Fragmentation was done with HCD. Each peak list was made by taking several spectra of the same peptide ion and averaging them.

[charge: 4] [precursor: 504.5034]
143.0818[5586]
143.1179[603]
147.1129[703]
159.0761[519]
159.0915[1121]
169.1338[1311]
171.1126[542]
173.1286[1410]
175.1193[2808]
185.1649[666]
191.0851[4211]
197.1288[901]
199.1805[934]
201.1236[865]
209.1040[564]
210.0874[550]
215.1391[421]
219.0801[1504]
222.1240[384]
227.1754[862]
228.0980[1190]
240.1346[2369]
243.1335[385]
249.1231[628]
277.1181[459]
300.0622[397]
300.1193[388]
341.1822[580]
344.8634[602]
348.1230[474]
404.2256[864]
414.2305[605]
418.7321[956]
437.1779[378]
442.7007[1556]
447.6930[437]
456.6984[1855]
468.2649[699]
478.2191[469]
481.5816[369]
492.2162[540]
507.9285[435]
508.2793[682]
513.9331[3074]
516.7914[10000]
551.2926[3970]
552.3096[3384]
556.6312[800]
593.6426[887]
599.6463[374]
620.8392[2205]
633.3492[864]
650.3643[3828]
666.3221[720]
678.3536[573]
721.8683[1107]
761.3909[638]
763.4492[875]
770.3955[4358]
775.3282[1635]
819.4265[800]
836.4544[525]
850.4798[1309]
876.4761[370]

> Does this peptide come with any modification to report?
None to report.

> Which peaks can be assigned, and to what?
175.1193 is y1, 836.4544 is y6, 418.7321 is y6^2+, 468.2649 is y7^2+, 516.7914 is y8^2+, 344.8634 is y8^3+, 552.3096 is y9^2+, 620.8392 is y10^2+, 414.2305 is y10^3+, 678.3536 is y11^2+, 721.8683 is y12^2+, 481.5816 is y12^3+, 770.3955 is y13^2+, 513.9331 is y13^3+, 556.6312 is y14^3+, 599.6463 is y15^3+, 219.0801 is b2, 348.1230 is b3, 775.3282 is b7, 456.6984 is b8^2+, 492.2162 is b9^2+, 633.3492 is y5-NH3, 819.4265 is y6-NH3, 508.2793 is y8-NH3^2+, 761.3909 is y13-H2O^2+, 447.6930 is b8-H2O^2+, 191.0851 is a2, 169.1338 is int(PV-CO), 197.1288 is int(PV), 209.1040 is int(HA), 249.1231 is int(TF), 300.1193 is int(PSD), 437.1779 is int(PSDH), 159.0915 is Imm-W

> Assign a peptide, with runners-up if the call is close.
1. SMEKPSDHAPVWATFRR - 99%

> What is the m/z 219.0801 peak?
The identity of the m/z 219.0801 peak is b2: the first 2 residues (SM), charge 1+.

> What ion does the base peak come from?
m/z 516.7914 is assigned as y8^2+, that is, the last 8 residues (PVWATFRR), charge 2+.

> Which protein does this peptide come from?
Exodeoxyribonuclease III (xthA, P09030), residues 252 to 268.

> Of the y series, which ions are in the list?
y1, y6, y7, y8, y9, y10, y11, y12, y13, y14 and y15.